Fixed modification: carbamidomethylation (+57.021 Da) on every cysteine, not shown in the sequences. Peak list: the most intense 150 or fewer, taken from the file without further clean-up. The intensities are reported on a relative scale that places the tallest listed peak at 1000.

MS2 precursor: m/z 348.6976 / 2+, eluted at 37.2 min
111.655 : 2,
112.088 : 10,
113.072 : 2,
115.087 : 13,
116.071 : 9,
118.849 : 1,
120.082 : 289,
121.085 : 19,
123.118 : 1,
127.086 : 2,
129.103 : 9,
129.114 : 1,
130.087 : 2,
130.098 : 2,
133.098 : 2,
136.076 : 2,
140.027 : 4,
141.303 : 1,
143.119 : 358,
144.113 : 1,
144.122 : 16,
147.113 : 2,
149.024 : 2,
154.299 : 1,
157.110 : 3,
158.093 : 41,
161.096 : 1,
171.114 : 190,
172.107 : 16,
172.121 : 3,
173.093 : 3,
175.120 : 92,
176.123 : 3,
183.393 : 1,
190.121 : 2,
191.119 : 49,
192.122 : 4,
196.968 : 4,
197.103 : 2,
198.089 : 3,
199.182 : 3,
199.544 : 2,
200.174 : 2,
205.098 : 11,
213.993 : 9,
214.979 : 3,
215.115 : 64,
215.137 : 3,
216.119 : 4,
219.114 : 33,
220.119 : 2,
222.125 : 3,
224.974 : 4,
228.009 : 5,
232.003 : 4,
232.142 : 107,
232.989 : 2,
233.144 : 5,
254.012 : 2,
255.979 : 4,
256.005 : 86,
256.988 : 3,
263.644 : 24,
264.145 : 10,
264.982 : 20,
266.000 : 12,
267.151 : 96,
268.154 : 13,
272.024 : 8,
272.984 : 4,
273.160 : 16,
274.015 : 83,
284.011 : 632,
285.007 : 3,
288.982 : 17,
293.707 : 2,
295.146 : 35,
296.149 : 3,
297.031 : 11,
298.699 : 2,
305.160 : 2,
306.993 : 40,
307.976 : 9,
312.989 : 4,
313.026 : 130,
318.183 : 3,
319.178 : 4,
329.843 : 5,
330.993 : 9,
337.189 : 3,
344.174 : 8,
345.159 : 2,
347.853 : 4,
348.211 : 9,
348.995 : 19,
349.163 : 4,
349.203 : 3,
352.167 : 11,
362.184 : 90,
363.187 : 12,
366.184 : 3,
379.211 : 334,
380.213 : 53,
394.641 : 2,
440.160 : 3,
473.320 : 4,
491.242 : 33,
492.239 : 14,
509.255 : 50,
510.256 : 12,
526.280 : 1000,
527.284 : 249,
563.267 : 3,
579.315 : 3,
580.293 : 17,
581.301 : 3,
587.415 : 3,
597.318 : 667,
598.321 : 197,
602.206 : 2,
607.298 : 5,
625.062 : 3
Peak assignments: 175.12 [y1 +R], 232.14 [y2 +G], 379.21 [y3 +F], 526.28 [y4 +F], 263.64 [y4^2], 597.32 [y5 +A], 171.11 [b2 +VA], 318.18 [b3 +F], 157.11 [y1-H2O], 158.09 [y1-NH3], 215.12 [y2-NH3], 362.18 [y3-NH3], 509.26 [y4-NH3], 580.29 [y5-NH3], 143.12 [a2], 191.12 [internal AF-CO], 205.10 [internal FG], 219.11 [internal AF], 267.15 [internal FF-CO], 295.15 [internal FF], 352.17 [internal FFG], 366.18 [internal AFF], 112.09 [immonium R-NH3], 120.08 [immonium F], 129.11 [immonium R], 121.09 [immonium F+i], 144.12 [a2+i], 176.12 [y1+i], 192.12 [internal AF-CO+i], 216.12 [y2-NH3+i], 220.12 [internal AF+i], 233.14 [y2+i], 264.15 [y4^2+i], 268.15 [internal FF-CO+i], 296.15 [internal FF+i], 363.19 [y3-NH3+i], 380.21 [y3+i], 510.26 [y4-NH3+i], 527.28 [y4+i], 581.30 [y5-NH3+i], 598.32 [y5+i]
Proposed sequence: VAFFGR [0.99]
Intensity explained: 75%
Bond coverage: 5 of 5
Precursor neutral mass: 695.381 Da
Residues whose order the peaks leave open: none

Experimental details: The sample is from Homo sapiens. The proteins underwent trypsin digestion. The method of fragmentation was HCD.